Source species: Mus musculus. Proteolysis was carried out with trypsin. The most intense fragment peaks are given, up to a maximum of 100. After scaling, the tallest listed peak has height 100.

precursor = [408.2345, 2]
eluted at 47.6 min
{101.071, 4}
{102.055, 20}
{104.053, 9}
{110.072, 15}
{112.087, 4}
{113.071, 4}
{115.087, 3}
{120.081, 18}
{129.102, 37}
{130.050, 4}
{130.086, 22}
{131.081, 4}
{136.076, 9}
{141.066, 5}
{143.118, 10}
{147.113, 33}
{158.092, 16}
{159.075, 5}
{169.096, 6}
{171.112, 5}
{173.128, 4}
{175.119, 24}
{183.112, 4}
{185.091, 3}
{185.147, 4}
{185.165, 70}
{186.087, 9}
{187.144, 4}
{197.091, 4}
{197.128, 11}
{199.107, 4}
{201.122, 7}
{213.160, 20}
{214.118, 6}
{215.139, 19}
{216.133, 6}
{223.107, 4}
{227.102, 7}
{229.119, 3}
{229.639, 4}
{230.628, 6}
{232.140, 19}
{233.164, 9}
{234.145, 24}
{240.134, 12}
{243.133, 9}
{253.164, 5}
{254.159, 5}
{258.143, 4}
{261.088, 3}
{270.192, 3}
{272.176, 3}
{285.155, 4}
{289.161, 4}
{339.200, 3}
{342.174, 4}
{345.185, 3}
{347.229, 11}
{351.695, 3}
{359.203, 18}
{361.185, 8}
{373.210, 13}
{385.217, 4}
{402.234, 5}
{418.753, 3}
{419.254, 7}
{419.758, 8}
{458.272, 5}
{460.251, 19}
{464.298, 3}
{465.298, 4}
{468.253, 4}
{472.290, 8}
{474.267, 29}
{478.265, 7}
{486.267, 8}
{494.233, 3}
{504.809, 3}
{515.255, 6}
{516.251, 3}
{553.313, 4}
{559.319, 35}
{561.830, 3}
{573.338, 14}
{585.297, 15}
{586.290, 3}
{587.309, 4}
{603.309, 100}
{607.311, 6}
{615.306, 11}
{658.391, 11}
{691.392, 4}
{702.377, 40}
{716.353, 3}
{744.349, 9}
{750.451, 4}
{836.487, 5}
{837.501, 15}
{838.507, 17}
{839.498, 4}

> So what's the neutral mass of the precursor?
The calculation (m/z − 1.00728) × 2 returns 814.454 Da.

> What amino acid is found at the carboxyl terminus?
Arginine, symbol R.

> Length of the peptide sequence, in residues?
A total of 7 residues.

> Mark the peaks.
* 175.119 = y1 +R
* 232.140 = y2 +G
* 361.185 = y3 +E
* 474.267 = y4 +L
* 603.309 = y5 +E
* 702.377 = y6 +V
* 351.695 = y6++
* 213.160 = b2 +IV
* 158.092 = y1-NH3
* 585.297 = y5-H2O
* 586.290 = y5-NH3
* 185.165 = a2
* 102.055 = imm. E
* 112.087 = imm. R-NH3

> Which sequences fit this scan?
#1 IVELEGR [99%]
Likely also present: LRDTEEMLSK [z=3] - y1 147.113, y2 234.145, b2 270.192, y3 347.229, b3 385.217, b4 486.267, y5 607.311, b5 615.306, b6 744.349